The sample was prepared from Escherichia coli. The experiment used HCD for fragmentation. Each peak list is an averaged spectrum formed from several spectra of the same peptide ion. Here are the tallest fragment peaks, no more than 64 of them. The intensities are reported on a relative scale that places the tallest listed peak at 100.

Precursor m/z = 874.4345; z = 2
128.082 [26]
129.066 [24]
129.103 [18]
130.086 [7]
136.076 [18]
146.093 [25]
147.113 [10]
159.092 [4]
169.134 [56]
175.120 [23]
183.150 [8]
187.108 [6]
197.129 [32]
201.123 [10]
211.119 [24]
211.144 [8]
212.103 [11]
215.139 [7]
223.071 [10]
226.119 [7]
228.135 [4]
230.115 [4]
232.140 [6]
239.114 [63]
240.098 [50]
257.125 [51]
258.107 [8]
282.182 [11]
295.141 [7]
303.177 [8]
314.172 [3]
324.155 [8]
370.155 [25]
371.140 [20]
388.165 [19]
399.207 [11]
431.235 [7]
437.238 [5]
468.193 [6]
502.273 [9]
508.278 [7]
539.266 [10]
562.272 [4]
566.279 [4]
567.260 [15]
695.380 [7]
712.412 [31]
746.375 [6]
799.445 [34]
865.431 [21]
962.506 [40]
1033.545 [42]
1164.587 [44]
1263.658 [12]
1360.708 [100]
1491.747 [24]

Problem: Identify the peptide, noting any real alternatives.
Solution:
  QQMPVMAYSPLAQAGR, probability 0.99

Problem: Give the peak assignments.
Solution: y1 = 175.120, y2 = 232.140, y3 = 303.177, y4 = 431.235, y5 = 502.273, y7 = 712.412, y8 = 799.445, y9 = 962.506, y10 = 1033.545, y11 = 1164.587, y12 = 1263.658, y13 = 1360.708, y14 = 1491.747, y14^2+ = 746.375, b2 = 257.125, b3 = 388.165, y7-17 = 695.380, b2-18 = 239.114, b2-17 = 240.098, b3-18 = 370.155, b3-17 = 371.140, b4-17 = 468.193, b5-18 = 566.279, b5-17 = 567.260, p-18^2+ = 865.431, internal AG = 129.066, internal PV-28 = 169.134, internal PL-28 = 183.150, internal PV = 197.129, internal PL = 211.144, internal PLA = 282.182, internal PVMA = 399.207, internal PVMAY = 562.272, immonium Y = 136.076